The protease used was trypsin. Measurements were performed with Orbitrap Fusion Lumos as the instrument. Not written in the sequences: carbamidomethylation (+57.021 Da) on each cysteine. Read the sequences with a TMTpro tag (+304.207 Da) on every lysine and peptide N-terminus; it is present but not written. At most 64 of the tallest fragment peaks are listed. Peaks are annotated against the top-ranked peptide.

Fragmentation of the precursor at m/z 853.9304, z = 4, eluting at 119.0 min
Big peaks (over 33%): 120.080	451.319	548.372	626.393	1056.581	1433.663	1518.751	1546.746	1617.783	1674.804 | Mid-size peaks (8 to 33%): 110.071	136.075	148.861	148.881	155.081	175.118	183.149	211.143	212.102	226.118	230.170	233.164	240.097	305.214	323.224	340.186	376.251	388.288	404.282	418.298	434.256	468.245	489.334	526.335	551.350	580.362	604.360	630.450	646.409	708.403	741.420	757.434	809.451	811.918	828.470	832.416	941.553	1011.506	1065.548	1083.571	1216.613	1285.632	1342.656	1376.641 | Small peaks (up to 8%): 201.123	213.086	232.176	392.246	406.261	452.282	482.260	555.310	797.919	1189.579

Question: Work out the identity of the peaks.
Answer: 451.319 y1 +K, 548.372 y2 +P, 708.403 y3 +C, 809.451 y4 +T, 1011.506 y6 +SD, 376.251 b1 +A, 489.334 b2 +I, 626.393 b3 +H, 757.434 b4 +M, 828.470 b5 +A, 941.553 b6 +L, 1056.581 b7 +D, 1216.613 b8 +C, 1376.641 b9 +C, 1433.663 b10 +G, 1546.746 b11 +I, 1617.783 b12 +A, 1674.804 b13 +G, 1518.751 a11, 155.081 int GP, 183.149 int PL-CO, 201.123 int IS, 211.143 int PL, 226.118 int AGP, 340.186 int PLE, 468.245 int PLEQ, 110.071 imm. H, 120.080 imm. F, 305.214 tag ion

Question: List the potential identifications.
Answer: AIHMALDCCGIAGPLEQFISDTCPK
Probability: 0.99
Alternative assignments: none

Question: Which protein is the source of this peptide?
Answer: CD9 antigen (Cd9, P40240), residues 143 to 167.

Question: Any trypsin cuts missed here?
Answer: Missed cleavages: none.

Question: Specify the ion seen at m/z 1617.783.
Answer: That peak, m/z 1617.783, is b12: the first 12 residues (AIHMALDCCGIA), charge 1+.

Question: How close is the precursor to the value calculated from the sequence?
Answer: Error -0.6 ppm vs. calculated m/z 853.9309.